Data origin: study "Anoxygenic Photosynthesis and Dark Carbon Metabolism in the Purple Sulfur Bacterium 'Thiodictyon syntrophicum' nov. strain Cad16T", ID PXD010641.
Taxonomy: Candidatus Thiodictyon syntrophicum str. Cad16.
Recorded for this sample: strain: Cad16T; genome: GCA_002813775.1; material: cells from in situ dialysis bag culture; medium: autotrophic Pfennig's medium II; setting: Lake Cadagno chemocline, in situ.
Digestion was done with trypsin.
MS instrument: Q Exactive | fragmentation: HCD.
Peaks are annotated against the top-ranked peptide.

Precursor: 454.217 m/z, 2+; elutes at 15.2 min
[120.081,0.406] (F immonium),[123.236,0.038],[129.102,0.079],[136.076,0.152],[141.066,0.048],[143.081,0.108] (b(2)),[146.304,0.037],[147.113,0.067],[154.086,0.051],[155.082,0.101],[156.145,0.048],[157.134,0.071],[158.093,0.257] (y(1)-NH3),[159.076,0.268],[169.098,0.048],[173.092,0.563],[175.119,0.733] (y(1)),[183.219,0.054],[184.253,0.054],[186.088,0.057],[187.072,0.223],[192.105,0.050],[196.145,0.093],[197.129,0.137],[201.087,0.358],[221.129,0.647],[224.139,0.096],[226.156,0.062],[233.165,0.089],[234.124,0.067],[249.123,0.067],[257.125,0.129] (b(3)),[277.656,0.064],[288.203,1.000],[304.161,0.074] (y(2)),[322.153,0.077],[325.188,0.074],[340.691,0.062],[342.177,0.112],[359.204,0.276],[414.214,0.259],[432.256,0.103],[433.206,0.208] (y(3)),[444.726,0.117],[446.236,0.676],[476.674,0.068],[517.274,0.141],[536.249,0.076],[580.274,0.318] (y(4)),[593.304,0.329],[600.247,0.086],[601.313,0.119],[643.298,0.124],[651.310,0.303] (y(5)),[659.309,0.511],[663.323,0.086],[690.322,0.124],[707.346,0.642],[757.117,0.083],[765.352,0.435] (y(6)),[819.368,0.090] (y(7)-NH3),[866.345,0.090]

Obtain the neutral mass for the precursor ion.
M = (m/z − 1.00728) × 2 = 906.419 Da.

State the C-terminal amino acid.
R (arginine).

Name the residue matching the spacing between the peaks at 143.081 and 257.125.
That is a gap of 114.044, so it matches asparagine (N) (residue mass 114.043).

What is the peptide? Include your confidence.
AANAFEER - high

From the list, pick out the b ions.
b2 and b3.